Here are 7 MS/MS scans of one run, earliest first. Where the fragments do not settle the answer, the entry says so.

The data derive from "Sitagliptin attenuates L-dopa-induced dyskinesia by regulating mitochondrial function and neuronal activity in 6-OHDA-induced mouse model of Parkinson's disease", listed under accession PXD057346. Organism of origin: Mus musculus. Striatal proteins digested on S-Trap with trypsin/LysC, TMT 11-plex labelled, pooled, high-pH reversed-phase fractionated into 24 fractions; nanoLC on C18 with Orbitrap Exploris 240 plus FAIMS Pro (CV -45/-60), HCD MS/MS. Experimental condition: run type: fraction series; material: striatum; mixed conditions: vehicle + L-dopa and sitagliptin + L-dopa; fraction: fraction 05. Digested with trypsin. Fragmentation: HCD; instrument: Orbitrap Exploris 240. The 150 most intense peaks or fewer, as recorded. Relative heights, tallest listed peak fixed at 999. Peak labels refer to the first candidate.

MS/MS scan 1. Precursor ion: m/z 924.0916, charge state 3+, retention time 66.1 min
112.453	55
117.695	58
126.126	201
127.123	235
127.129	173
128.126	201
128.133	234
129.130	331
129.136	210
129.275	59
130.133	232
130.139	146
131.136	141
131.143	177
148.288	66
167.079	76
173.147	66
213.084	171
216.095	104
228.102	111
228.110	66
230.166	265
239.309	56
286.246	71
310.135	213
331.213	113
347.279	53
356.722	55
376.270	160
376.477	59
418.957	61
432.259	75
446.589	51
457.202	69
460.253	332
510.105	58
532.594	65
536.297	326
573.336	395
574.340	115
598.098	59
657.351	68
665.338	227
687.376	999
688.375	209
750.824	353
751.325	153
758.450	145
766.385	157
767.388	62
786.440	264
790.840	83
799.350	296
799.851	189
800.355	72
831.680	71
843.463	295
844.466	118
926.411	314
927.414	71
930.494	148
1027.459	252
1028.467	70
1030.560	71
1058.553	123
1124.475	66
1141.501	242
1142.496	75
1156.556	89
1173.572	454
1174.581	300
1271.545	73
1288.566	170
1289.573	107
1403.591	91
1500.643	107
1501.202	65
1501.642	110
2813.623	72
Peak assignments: 376.270 y1 +K(+229.16), 536.297 y2 +C(+57.02), 665.338 y3 +E, 766.385 y4 +T, 926.411 y5 +C(+57.02), 1027.459 y6 +T, 1141.501 y7 +N, 1288.566 y8 +F, 1403.591 y9 +N(+0.98), 1500.643 y10 +P, 750.824 y10++, 799.350 y11++ +P, 331.213 b1 +(+229.16)-T, 460.253 b2 +E, 573.336 b3 +L, 687.376 b4 +N, 786.440 b5 +V, 843.463 b6 +G, 930.494 b7 +S, 1058.553 b8 +Q, 1173.572 b9 +D, 1124.475 y7-NH3, 1271.545 y8-NH3, 790.840 y11-NH3++, 1156.556 b9-NH3, 432.259 a2, 758.450 a5, 1030.560 a8, 213.084 int(DP), 216.095 int(SQ), 310.135 int(DPP), 457.202 int(PPN(+0.98)F), 230.166 tag ion, 126.126 tag reporter, 127.123 tag reporter, 127.129 tag reporter, 128.126 tag reporter, 128.133 tag reporter, 129.130 tag reporter, 129.136 tag reporter, 130.133 tag reporter, 130.139 tag reporter, 131.136 tag reporter, 131.143 tag reporter, 574.340 b3 M+1, 688.375 b4 M+1, 751.325 y10++ M+1, 767.388 y4 M+1, 799.851 y11++ M+1, 800.355 y11++ M+2, 844.466 b6 M+1, 927.414 y5 M+1, 1028.467 y6 M+1, 1142.496 y7 M+1, 1174.581 b9 M+1, 1289.573 y8 M+1, 1501.642 y10 M+1
Likeliest peptide: (+229.16)-TELNVGSQDPPN(+0.98)FNTC(+57.02)TEC(+57.02)K(+229.16)
Match probability: 99%
Elemental formula: C110[13C]8H186N28[15N]2O42S2
Matched intensity: 89%
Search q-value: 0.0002
Species: Mus musculus

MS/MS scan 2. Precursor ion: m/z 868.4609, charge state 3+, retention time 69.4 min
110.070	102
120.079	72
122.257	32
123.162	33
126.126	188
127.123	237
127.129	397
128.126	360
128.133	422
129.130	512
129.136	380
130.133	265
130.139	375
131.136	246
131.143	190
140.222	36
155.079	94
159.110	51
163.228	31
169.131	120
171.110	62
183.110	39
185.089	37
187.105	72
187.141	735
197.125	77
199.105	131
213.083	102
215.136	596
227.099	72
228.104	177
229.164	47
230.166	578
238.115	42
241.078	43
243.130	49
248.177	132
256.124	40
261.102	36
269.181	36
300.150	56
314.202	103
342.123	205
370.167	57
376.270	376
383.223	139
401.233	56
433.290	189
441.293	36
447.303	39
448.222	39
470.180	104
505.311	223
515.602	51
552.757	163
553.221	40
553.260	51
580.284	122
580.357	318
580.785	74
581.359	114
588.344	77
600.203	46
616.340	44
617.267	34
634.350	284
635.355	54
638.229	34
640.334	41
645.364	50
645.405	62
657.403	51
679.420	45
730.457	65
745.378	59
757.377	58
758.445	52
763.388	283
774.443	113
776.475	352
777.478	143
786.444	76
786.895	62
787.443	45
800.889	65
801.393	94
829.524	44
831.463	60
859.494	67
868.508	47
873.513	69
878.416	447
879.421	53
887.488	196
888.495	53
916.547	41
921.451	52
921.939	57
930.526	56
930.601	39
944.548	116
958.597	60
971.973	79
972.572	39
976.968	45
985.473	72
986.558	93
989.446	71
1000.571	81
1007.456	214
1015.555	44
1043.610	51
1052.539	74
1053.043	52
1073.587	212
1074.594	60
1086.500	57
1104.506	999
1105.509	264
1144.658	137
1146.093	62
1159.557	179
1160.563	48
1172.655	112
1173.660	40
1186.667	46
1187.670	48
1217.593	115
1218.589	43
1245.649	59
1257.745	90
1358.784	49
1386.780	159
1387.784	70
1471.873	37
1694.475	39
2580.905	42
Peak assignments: 376.270 y1 +K(+229.16), 505.311 y2 +E, 634.350 y3 +E, 763.388 y4 +E, 878.416 y5 +D, 1007.456 y6 +E, 1104.506 y7 +P, 552.757 y7++, 1217.593 y8 +L, 1052.539 y14++, 215.136 b2 +TL, 314.202 b3 +V, 401.233 b4 +S, 958.597 b7 +VTK(+229.16), 1144.658 b9 +EG, 1257.745 b10 +L, 1386.780 b11 +E, 616.340 y3-H2O, 745.378 y4-H2O, 989.446 y6-H2O, 1086.500 y7-H2O, 197.125 b2-H2O, 383.223 b4-H2O, 187.141 a2, 930.601 a7, 1358.784 a11, 159.110 int(VS-CO), 171.110 int(GL), 187.105 int(VS), 199.105 int(PE-CO), 227.099 int(PE), 243.130 int(LE), 300.150 int(EGL), 342.123 int(PED), 588.344 int(TK(+229.16)E), 600.203 int(PEDEE), 645.364 int(TK(+229.16)EG), 645.405 int(SVTK(+229.16)), 657.403 int(K(+229.16)EGL), 230.166 tag ion, 126.126 tag reporter, 127.123 tag reporter, 127.129 tag reporter, 128.126 tag reporter, 128.133 tag reporter, 129.130 tag reporter, 129.136 tag reporter, 130.133 tag reporter, 130.139 tag reporter, 131.136 tag reporter, 131.143 tag reporter, 553.260 y7++ M+1, 635.355 y3 M+1, 879.421 y5 M+1, 1053.043 y14++ M+1, 1105.509 y7 M+1, 1218.589 y8 M+1, 1387.784 b11 M+1
Likeliest peptide: TLVSVTK(+229.16)EGLELPEDEEEK(+229.16)
Match probability: 99%
Elemental formula: C108[13C]8H193N23[15N]2O41
Matched intensity: 65%
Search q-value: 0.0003
Species: Mus musculus

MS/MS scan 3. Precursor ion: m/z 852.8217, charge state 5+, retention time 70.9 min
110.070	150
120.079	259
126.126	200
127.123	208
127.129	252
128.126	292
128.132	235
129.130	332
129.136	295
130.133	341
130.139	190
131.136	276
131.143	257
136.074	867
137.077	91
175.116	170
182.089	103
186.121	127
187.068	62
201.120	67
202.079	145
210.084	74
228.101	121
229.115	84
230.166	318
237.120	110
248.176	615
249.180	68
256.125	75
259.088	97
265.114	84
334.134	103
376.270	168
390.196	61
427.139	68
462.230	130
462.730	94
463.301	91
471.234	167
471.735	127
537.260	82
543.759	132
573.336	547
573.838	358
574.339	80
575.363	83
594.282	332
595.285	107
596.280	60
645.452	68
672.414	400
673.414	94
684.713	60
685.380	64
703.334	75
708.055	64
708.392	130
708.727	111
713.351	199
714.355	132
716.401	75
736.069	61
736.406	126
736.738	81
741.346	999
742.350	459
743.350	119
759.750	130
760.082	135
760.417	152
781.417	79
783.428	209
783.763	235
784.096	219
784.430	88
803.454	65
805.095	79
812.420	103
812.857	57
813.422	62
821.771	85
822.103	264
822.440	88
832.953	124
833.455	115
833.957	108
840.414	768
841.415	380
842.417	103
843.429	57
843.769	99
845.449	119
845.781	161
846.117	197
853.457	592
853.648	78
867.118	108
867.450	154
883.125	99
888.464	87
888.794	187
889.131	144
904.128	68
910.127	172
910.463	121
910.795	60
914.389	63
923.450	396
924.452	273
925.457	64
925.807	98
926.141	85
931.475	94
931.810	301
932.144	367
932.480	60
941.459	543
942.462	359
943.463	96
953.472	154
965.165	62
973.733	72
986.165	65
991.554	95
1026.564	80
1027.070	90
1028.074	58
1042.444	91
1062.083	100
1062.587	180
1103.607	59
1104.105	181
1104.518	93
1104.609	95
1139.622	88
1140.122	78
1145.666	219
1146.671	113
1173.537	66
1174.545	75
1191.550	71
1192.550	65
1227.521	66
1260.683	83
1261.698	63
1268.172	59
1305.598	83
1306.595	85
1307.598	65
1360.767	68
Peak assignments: 175.116 y1 +R, 645.452 y3 +LK(+229.16), 1145.666 y8, 573.336 y8++, 1260.683 y9 +D, 832.953 y13++, 110.070 immonium H, 120.079 immonium F, 136.074 immonium Y, 230.166 tag ion, 126.126 tag reporter, 127.123 tag reporter, 127.129 tag reporter, 128.126 tag reporter, 128.132 tag reporter, 129.130 tag reporter, 129.136 tag reporter, 130.133 tag reporter, 130.139 tag reporter, 131.136 tag reporter, 131.143 tag reporter, 137.077 immonium Y M+1, 573.838 y8++ M+1, 574.339 y8++ M+2, 833.455 y13++ M+1, 833.957 y13++ M+2, 1146.671 y8 M+1
Likeliest peptide: (+229.16)-SRC(+57.02)FGFVTYSNVEEADAAMAASPHAVDGNTVELK(+229.16)R isolated at M+2
Match probability: 50%
Other candidates: none of these (prob. 50%)

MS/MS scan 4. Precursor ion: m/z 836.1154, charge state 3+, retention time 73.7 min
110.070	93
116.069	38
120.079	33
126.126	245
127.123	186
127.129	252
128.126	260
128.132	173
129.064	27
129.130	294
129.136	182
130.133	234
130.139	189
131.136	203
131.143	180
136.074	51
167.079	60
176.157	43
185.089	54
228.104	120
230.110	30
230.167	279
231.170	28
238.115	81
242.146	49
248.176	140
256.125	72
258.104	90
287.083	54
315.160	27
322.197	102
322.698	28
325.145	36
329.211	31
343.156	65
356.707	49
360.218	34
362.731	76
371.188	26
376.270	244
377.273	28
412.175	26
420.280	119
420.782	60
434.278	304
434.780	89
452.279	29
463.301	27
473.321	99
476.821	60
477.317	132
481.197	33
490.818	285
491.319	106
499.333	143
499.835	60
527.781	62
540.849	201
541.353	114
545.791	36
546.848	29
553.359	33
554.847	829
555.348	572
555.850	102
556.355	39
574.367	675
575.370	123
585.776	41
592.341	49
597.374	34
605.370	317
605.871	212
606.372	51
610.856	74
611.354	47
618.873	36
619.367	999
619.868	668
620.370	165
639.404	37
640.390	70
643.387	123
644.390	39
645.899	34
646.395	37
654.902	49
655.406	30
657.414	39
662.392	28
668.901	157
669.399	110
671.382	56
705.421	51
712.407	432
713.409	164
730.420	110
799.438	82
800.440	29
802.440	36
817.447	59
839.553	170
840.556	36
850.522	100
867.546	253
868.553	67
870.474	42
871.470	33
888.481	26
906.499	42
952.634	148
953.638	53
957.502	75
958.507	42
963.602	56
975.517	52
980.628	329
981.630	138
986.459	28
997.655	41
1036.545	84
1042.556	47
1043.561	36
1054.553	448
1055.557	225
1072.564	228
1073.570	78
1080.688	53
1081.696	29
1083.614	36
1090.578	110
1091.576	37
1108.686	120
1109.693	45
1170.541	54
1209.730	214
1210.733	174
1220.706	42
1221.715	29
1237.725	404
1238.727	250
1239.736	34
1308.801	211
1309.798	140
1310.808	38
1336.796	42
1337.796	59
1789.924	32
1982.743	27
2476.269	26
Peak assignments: 376.270 y1 +K(+229.16), 477.317 y2 +T, 574.367 y3 +P, 371.188 y4++ +S(+79.97), 986.459 y7 +ASS, 1170.541 y9 +PS, 585.776 y9++, 657.414 b4, 329.211 b4++, 867.546 b6 +PL, 434.278 b6++, 980.628 b7 +L, 490.818 b7++, 1108.686 b8 +Q, 554.847 b8++, 1237.725 b9 +E, 619.367 b9++, 1336.796 b10 +V, 668.901 b10++, 556.355 y3-H2O, 643.387 y4-H3PO4, 322.197 y4-H3PO4++, 730.420 y5-H3PO4, 817.447 y6-H3PO4, 888.481 y7-H3PO4, 975.517 y8-H3PO4, 1072.564 y9-H3PO4, 553.359 b3-NH3, 639.404 b4-H2O, 640.390 b4-NH3, 850.522 b6-NH3, 963.602 b7-NH3, 1220.706 b9-NH3, 610.856 b9-NH3++, 839.553 a6, 952.634 a7, 1080.688 a8, 1209.730 a9, 1308.801 a10, 167.079 int(SP-H2O), 185.089 int(SP), 230.110 int(QE-CO), 238.115 int(PSA-H2O), 242.146 int(LQ), 256.125 int(PSA), 258.104 int(QE), 343.156 int(PSAS), 452.279 int(PLLQ), 230.167 tag ion, 126.126 tag reporter, 127.123 tag reporter, 127.129 tag reporter, 128.126 tag reporter, 128.132 tag reporter, 129.130 tag reporter, 129.136 tag reporter, 130.133 tag reporter, 130.139 tag reporter, 131.136 tag reporter, 131.143 tag reporter, 231.170 tag ion M+1, 322.698 y4-H3PO4++ M+1, 377.273 y1 M+1, 434.780 b6++ M+1, 491.319 b7++ M+1, 555.348 b8++ M+1, 555.850 b8++ M+2, 575.370 y3 M+1, 611.354 b9-NH3++ M+1, 619.868 b9++ M+1, 620.370 b9++ M+2, 644.390 y4-H3PO4 M+1, 669.399 b10++ M+1, 840.556 a6 M+1, 868.553 b6 M+1, 953.638 a7 M+1, 981.630 b7 M+1, 1073.570 y9-H3PO4 M+1, 1081.696 a8 M+1, 1109.693 b8 M+1, 1210.733 a9 M+1, 1221.715 b9-NH3 M+1, 1238.727 b9 M+1, 1239.736 b9 M+2, 1309.798 a10 M+1, 1310.808 a10 M+2, 1337.796 b10 M+1
Likeliest peptide: (+229.16)-RALSPLLQEVPSASSS(+79.97)PTK(+229.16)
Match probability: 98%
Elemental formula: C101[13C]8H187N26[15N]2O36P
Matched intensity: 73%
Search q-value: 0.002
Species: Mus musculus

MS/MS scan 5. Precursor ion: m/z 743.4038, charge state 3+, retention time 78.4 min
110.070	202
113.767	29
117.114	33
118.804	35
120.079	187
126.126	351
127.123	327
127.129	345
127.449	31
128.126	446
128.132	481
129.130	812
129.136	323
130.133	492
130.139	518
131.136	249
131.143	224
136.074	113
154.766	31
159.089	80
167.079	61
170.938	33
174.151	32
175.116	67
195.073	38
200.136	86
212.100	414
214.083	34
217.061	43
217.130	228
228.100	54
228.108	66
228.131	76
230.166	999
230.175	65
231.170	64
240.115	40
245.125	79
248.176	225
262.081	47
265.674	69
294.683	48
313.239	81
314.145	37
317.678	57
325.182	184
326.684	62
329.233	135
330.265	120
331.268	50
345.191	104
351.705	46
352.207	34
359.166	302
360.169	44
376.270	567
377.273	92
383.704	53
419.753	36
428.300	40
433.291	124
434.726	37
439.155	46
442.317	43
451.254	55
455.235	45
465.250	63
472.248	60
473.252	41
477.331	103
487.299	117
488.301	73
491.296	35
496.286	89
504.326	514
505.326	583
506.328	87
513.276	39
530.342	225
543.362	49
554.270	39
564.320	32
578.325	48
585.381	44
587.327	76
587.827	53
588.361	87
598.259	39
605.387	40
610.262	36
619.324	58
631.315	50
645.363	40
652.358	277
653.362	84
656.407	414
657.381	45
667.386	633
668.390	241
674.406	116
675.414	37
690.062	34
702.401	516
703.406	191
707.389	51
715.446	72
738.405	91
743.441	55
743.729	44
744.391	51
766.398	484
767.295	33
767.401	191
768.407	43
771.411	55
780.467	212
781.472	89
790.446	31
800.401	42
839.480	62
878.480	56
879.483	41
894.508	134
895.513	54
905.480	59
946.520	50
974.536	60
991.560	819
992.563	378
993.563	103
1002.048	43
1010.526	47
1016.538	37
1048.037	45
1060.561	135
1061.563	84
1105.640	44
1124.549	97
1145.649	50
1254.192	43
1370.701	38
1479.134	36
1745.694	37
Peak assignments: 376.270 y1 +K(+229.16), 504.326 y2 +Q, 667.386 y3 +Y, 780.467 y4 +L, 894.508 y5 +N, 991.560 y6 +P, 496.286 y6++, 505.326 b2 +K(+229.16)F, 652.358 b3 +M(+15.99), 326.684 b3++, 766.398 b4 +N, 383.704 b4++, 1124.549 b7 +PFN, 619.324 b8++ +L, 487.299 y2-NH3, 974.536 y6-NH3, 588.361 b3-CH4SO, 317.678 b3-H2O++, 702.401 b4-CH4SO, 946.520 b6-CH4SO, 1060.561 b7-CH4SO, 554.270 b7-NH3++, 330.265 a1, 477.331 a2, 738.405 a4, 200.136 int(NL-CO), 212.100 int(NP), 217.130 int(PF-CO), 228.131 int(NL), 245.125 int(PF), 262.081 int(M(+15.99)N), 325.182 int(NLP), 359.166 int(NPF), 472.248 int(PFNL), 120.079 immonium F, 136.074 immonium Y, 230.166 tag ion, 126.126 tag reporter, 127.123 tag reporter, 127.129 tag reporter, 128.126 tag reporter, 128.132 tag reporter, 129.130 tag reporter, 129.136 tag reporter, 130.133 tag reporter, 130.139 tag reporter, 131.136 tag reporter, 131.143 tag reporter, 231.170 tag ion M+1, 331.268 a1 M+1, 360.169 int(NPF) M+1, 377.273 y1 M+1, 473.252 int(PFNL) M+1, 488.301 y2-NH3 M+1, 506.328 b2 M+1, 653.362 b3 M+1, 668.390 y3 M+1, 703.406 b4-CH4SO M+1, 767.401 b4 M+1, 768.407 b4 M+2, 781.472 y4 M+1, 895.513 y5 M+1, 992.563 y6 M+1, 993.563 y6 M+2, 1061.563 b7-CH4SO M+1
Likeliest peptide: K(+229.16)FM(+15.99)NPFNLPNLYQK(+229.16)
Match probability: 99%
Elemental formula: C99[13C]8H164N22[15N]2O25S
Matched intensity: 76%
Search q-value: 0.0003
Species: Mus musculus

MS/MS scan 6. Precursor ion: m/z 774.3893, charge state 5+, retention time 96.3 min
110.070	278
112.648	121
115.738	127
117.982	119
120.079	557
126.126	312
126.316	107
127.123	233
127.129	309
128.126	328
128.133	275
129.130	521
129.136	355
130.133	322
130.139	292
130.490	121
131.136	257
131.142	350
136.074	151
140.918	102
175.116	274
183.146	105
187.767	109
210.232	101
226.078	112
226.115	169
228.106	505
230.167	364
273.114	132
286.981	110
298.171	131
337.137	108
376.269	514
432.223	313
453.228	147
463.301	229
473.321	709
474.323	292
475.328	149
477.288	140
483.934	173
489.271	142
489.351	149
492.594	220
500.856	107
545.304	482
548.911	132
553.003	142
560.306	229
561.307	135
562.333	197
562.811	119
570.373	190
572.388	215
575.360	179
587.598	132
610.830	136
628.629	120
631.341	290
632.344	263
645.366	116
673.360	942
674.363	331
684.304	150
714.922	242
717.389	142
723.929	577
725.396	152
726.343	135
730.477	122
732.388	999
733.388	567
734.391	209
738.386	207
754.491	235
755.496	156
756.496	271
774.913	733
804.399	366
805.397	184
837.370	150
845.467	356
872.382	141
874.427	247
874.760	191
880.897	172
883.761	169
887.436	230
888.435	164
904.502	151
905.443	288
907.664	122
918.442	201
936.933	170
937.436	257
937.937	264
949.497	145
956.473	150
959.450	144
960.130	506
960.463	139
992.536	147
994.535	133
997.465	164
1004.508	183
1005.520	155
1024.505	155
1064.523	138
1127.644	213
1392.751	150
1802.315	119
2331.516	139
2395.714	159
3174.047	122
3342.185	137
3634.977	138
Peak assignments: 175.116 y1 +R, 489.271 y4 +SNL, 560.306 y5 +A, 631.341 y6 +A, 732.388 y7 +T, 845.467 y8 +I, 992.536 y9 +F, 610.830 y11++ +ID, 432.223 b2 +(+229.16)-SD, 545.304 b3 +L, 673.360 b4 +Q, 804.399 b5 +M, 905.443 b6 +T, 1004.508 b7 +V, 959.450 b21+++, 887.436 b6-H2O, 645.366 a4, 273.114 int(ASN), 110.070 immonium H, 120.079 immonium F, 230.167 tag ion, 126.126 tag reporter, 127.123 tag reporter, 127.129 tag reporter, 128.126 tag reporter, 128.133 tag reporter, 129.130 tag reporter, 129.136 tag reporter, 130.133 tag reporter, 130.139 tag reporter, 131.136 tag reporter, 131.142 tag reporter, 561.307 y5 M+1, 674.363 b4 M+1, 733.388 y7 M+1, 734.391 y7 M+2, 805.397 b5 M+1, 888.435 b6-H2O M+1
Likeliest peptide: (+229.16)-SDLQMTVLSFEK(+229.16)DDDRN(+0.98)GHIDFITAASNLR
Match probability: 50%
Other candidates: (+229.16)-SDLQMTVLSFEK(+229.16)DDDRNGHIDFITAASNLR isolated at M+1 (prob. 40%)
Species: Mus musculus

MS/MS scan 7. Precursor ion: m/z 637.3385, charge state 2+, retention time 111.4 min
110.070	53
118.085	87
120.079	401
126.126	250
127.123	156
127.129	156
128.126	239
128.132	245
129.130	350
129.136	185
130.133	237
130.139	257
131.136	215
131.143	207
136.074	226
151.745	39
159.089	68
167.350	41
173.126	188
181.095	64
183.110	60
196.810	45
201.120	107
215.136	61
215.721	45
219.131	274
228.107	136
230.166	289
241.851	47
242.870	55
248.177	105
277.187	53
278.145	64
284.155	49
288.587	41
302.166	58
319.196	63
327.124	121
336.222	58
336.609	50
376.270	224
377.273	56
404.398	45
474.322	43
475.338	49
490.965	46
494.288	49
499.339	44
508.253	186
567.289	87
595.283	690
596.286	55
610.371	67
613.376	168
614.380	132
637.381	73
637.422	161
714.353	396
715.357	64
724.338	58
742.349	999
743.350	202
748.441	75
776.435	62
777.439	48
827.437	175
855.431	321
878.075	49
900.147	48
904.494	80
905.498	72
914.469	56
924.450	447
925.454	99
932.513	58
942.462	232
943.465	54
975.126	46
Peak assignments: 118.085 y1 +V, 219.131 y2 +T, 508.253 b2 +(+229.16)-YN(+0.98), 595.283 b3 +S, 742.349 b4 +F, 855.431 b5 +I, 942.462 b6 +S, 201.120 y2-H2O, 724.338 b4-H2O, 924.450 b6-H2O, 567.289 a3, 714.353 a4, 827.437 a5, 914.469 a6, 215.136 int(LT), 284.155 int(SLT-H2O), 302.166 int(SLT), 120.079 immonium F, 136.074 immonium Y, 230.166 tag ion, 126.126 tag reporter, 127.123 tag reporter, 127.129 tag reporter, 128.126 tag reporter, 128.132 tag reporter, 129.130 tag reporter, 129.136 tag reporter, 130.133 tag reporter, 130.139 tag reporter, 131.136 tag reporter, 131.143 tag reporter, 596.286 b3 M+1, 715.357 a4 M+1, 743.350 b4 M+1, 925.454 b6-H2O M+1, 943.465 b6 M+1
Likeliest peptide: (+229.16)-YN(+0.98)SFISLTV
Match probability: 98%
Elemental formula: C57[13C]4H93N10[15N]O18
Matched intensity: 73%
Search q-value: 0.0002
Species: Mus musculus